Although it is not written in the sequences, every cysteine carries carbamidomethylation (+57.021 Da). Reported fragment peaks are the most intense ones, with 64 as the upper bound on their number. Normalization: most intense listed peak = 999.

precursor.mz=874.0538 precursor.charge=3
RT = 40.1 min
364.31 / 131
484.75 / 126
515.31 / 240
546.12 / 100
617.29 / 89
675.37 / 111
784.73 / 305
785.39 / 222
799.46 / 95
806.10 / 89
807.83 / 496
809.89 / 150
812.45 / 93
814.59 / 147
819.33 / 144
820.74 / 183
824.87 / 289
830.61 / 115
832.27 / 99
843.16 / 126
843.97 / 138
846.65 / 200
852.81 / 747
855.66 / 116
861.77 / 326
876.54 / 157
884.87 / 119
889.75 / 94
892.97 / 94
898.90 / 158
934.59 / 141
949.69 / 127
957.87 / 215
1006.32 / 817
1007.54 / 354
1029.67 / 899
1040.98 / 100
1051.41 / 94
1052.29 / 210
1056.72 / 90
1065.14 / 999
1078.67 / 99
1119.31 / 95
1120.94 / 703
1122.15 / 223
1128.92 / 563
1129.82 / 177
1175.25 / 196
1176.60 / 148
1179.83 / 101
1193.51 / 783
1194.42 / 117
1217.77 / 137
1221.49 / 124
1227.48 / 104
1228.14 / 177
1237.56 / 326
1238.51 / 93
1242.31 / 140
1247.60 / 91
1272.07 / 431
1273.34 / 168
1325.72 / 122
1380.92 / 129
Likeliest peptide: M[Oxidation]SEQACEEAGYKVDPEVS[Formyl]MIFR
Posterior probability: 0.35
Other candidates: other (0.65)
Observed mass: 2619.140 Da
Fragment matches:
364.31 / 131 [?]
484.75 / 126 [?]
515.31 / 240 [?]
546.12 / 100 [?]
617.29 / 89 [?]
675.37 / 111 [?]
784.73 / 305 [y13++]
785.39 / 222 [?]
799.46 / 95 [?]
806.10 / 89 [?]
807.83 / 496 [b14++]
809.89 / 150 [?]
812.45 / 93 [?]
814.59 / 147 [?]
819.33 / 144 [?]
820.74 / 183 [y14++]
824.87 / 289 [?]
830.61 / 115 [?]
832.27 / 99 [?]
843.16 / 126 [?]
843.97 / 138 [?]
846.65 / 200 [?]
852.81 / 747 [?]
855.66 / 116 [?]
861.77 / 326 [?]
876.54 / 157 [?]
884.87 / 119 [y15++]
889.75 / 94 [?]
892.97 / 94 [?]
898.90 / 158 [?]
934.59 / 141 [?]
949.69 / 127 [y16++]
957.87 / 215 [?]
1006.32 / 817 [y8]
1007.54 / 354 [?]
1029.67 / 899 [y17++]
1040.98 / 100 [?]
1051.41 / 94 [?]
1052.29 / 210 [b9]
1056.72 / 90 [?]
1065.14 / 999 [y18++]
1078.67 / 99 [?]
1119.31 / 95 [?]
1120.94 / 703 [?]
1122.15 / 223 [?]
1128.92 / 563 [y19++]
1129.82 / 177 [?]
1175.25 / 196 [?]
1176.60 / 148 [?]
1179.83 / 101 [?]
1193.51 / 783 [y20++]
1194.42 / 117 [?]
1217.77 / 137 [?]
1221.49 / 124 [?]
1227.48 / 104 [?]
1228.14 / 177 [?]
1237.56 / 326 [?]
1238.51 / 93 [?]
1242.31 / 140 [?]
1247.60 / 91 [?]
1272.07 / 431 [b11]
1273.34 / 168 [?]
1325.72 / 122 [?]
1380.92 / 129 [?]

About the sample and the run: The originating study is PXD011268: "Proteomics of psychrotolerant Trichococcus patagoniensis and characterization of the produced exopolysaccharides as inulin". Organism(s): Trichococcus patagoniensis. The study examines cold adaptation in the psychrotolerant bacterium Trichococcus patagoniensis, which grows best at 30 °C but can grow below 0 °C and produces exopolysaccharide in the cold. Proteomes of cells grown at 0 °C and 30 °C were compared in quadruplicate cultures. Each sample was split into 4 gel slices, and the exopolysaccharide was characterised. Enzymatic digestion was performed using trypsin. Note that the data were acquired on LTQ Orbitrap with CID fragmentation. The fragment scans are low resolution (about ±0.5 m/z).